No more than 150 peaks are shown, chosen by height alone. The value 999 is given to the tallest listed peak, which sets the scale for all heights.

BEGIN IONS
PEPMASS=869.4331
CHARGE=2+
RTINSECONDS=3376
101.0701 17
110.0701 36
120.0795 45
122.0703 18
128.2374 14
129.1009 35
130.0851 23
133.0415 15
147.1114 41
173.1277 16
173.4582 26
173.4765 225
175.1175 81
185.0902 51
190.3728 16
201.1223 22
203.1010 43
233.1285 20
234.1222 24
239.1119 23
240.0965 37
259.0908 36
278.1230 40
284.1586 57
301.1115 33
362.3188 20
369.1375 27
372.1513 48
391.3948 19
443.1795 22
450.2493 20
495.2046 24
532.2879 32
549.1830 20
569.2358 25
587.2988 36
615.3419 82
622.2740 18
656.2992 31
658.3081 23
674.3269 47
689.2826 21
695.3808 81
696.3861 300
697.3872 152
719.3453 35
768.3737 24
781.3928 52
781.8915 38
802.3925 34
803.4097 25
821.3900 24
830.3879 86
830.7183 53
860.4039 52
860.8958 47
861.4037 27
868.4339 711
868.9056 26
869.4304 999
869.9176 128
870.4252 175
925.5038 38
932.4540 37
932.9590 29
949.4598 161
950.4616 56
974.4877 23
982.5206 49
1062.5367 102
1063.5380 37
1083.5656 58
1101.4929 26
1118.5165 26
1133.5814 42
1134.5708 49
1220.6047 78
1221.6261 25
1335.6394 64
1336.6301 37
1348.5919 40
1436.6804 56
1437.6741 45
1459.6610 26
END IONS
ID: TTVTDSAIFQSHFQR
Conf.: 0.99
Lower-ranked matches: -
Molecular formula: C76H116N22O25
Calculated mass: 1736.8482 Da
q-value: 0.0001
Measured neutral mass: 1736.852 Da
Residues whose order the peaks leave open: F13-Q14
What each peak is: y1 at 175.1175 | y3 at 450.2493 | y4 at 587.2988 | y5 at 674.3269 | y6 at 802.3925 | y7 at 949.4598 | y8 at 1062.5367 | y9 at 1133.5814 | y10 at 1220.6047 | y11 at 1335.6394 | y12 at 1436.6804 | y13++ at 768.3737 | b2 at 203.1010 | b2-H2O at 185.0902 | b3-H2O at 284.1586 | b7-H2O at 658.3081 | parent-H2O++ at 860.4039 | parent++ at 869.4304 | imm Q at 101.0701 | imm H at 110.0701 | imm F at 120.0795 | y7 iso1 at 950.4616 | y8 iso1 at 1063.5380 | y12 iso1 at 1437.6741

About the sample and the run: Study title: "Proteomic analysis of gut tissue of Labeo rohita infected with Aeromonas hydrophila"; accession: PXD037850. The biological material was derived from Labeo rohita. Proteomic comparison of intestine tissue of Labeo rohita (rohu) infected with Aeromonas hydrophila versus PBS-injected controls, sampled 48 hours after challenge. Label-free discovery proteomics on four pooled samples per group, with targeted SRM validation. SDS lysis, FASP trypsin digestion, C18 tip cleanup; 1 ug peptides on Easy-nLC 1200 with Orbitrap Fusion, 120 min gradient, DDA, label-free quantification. Cleaved with trypsin. Mass spectrometer Orbitrap Fusion, fragmentation HCD.